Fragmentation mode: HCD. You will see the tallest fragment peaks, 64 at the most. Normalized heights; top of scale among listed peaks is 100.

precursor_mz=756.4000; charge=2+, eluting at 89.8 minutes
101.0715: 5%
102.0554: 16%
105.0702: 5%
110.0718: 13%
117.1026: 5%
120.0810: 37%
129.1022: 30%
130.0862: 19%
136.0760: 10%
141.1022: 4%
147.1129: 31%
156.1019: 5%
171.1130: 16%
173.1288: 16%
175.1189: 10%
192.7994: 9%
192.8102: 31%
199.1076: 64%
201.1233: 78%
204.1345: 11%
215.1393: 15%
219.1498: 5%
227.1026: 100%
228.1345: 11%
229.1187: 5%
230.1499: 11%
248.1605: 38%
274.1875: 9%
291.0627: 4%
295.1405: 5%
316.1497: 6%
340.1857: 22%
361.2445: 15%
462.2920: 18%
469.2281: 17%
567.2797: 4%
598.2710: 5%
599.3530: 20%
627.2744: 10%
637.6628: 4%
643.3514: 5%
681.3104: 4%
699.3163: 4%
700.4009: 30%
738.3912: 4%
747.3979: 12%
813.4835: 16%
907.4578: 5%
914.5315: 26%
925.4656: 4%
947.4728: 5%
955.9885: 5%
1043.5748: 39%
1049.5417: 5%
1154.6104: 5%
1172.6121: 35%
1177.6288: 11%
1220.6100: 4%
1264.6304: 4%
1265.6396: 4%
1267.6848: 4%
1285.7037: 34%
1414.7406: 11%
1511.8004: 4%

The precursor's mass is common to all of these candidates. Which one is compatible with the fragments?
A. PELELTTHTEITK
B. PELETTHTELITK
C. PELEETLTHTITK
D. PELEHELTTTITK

C: PELEETLTHTITK. Count the b and y ions that match: 12 for A, 12 for B, 19 for C and 13 for D.

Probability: 99%
Assigned peaks:
E immonium	102.0554
H immonium	110.0718
y1-H2O	129.1022
y1-NH3	130.0862
y1	147.1129
a2	199.1076
internal-TL	215.1393
b2	227.1026
y2-H2O	230.1499
y2	248.1605
b3	340.1857
y3	361.2445
y4	462.2920
b4	469.2281
b10-H2O 2+	567.2797
b5	598.2710
y5	599.3530
y11 2+	643.3514
b6-H2O	681.3104
b6	699.3163
y6	700.4009
p-H2O 2+	747.3979
y7	813.4835
y8	914.5315
y9	1043.5748
y10-H2O	1154.6104
y10	1172.6121
b11	1264.6304
b11 isotope	1265.6396
y11-H2O	1267.6848
y11	1285.7037
y12	1414.7406
p	1511.8004